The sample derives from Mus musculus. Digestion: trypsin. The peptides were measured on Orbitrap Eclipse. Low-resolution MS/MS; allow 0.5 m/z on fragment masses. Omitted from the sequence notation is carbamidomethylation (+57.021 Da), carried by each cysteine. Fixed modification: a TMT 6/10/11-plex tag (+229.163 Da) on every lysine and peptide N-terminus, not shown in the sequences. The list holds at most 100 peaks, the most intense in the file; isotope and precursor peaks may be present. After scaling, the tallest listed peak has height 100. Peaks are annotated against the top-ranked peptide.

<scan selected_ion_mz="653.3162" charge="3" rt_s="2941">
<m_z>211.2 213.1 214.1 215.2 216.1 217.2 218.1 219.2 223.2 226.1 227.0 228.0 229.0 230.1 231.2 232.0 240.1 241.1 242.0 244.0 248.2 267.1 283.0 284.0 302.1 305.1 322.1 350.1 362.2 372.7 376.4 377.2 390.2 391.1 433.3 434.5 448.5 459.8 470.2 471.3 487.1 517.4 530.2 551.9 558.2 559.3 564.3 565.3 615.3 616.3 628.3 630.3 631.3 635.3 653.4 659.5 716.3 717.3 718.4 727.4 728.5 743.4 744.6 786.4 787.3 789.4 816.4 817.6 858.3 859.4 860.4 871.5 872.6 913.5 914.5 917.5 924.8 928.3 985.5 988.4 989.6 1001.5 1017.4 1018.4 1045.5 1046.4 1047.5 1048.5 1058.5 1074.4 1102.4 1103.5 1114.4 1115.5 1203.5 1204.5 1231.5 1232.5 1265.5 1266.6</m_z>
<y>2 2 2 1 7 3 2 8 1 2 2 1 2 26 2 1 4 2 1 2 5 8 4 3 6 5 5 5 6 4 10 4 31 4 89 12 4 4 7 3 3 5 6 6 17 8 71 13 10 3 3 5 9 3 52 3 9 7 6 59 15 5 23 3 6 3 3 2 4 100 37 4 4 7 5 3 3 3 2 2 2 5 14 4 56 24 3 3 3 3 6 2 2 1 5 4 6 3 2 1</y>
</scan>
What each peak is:
* 376.4 = y1
* 433.3 = y2
* 564.3 = y3
* 727.4 = y4
* 913.5 = y5
* 390.2 = b1
* 558.2 = b3
* 615.3 = b4
* 859.4 = b6
* 1045.5 = b7
* 1231.5 = b8
* 362.2 = a1
* 716.3 = a5
* 391.1 = b1 M+1
* 434.5 = y2 M+1
* 559.3 = b3 M+1
* 565.3 = y3 M+1
* 728.5 = y4 M+1
* 860.4 = b6 M+1
* 1046.4 = b7 M+1
* 1232.5 = b8 M+1
Candidate: CPAGEDWWYMGK [secure]
Elemental formula: C84[13C]8H130N18[15N]2O23S2
Precursor mass error: -0.0 ppm
Bonds covered: 9 of 11
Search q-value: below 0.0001
Protein: Meprin A subunit beta (Mep1b, Q61847)
Residues: 633-644
Measured neutral mass: 1956.927 Da
Residues the ladder does not order: P2-A3, E5-D6